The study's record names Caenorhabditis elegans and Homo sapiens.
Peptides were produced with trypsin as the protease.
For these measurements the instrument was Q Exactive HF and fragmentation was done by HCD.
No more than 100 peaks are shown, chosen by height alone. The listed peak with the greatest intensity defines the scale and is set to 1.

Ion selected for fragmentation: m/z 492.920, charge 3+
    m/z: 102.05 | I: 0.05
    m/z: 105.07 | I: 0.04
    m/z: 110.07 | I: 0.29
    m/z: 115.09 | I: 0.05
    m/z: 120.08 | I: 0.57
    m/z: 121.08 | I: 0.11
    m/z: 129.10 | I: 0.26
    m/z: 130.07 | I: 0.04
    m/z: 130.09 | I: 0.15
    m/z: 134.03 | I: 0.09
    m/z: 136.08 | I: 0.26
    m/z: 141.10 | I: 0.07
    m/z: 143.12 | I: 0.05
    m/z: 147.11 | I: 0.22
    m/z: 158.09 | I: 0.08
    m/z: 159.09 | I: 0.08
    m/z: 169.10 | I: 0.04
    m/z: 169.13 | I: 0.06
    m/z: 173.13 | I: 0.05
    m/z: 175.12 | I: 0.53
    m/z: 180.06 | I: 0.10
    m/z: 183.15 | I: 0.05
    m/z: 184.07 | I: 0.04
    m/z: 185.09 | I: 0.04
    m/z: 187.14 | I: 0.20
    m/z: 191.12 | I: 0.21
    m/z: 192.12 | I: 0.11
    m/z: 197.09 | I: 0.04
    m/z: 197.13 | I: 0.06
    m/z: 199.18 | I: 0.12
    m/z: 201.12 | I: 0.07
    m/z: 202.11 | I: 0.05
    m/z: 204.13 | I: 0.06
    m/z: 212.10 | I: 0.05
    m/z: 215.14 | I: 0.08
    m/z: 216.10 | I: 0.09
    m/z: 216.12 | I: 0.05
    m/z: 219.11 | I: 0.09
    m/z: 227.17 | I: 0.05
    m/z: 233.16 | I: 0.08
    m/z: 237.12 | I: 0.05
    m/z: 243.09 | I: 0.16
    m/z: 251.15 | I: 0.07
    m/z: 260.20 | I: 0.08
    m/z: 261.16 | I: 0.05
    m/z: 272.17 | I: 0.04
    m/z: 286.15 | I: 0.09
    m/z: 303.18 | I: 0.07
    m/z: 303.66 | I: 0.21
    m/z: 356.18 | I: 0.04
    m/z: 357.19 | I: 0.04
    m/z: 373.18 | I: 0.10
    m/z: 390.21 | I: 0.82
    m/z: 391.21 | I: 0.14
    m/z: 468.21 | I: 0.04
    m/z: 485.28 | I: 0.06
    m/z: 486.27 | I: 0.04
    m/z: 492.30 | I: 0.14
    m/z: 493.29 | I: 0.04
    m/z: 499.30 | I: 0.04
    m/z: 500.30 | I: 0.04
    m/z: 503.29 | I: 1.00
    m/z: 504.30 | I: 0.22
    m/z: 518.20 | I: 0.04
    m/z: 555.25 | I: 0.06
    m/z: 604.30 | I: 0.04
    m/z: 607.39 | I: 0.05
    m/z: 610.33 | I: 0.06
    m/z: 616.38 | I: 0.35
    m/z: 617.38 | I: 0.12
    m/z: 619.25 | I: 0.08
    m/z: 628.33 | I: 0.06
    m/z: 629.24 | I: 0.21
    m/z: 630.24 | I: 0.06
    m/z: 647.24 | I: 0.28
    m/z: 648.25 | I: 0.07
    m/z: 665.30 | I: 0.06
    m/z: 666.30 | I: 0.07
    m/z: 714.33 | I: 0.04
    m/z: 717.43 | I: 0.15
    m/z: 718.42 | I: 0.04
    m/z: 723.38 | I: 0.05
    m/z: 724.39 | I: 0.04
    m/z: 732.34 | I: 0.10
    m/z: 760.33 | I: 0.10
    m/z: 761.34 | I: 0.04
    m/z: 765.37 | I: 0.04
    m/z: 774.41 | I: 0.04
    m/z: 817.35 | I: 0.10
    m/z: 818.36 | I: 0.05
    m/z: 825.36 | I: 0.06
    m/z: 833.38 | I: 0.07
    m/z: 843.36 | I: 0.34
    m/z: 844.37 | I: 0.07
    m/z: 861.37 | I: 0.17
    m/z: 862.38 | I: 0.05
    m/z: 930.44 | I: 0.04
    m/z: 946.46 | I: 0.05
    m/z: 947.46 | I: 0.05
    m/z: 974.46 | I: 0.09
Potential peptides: unassigned
Measured neutral mass: 1475.738 Da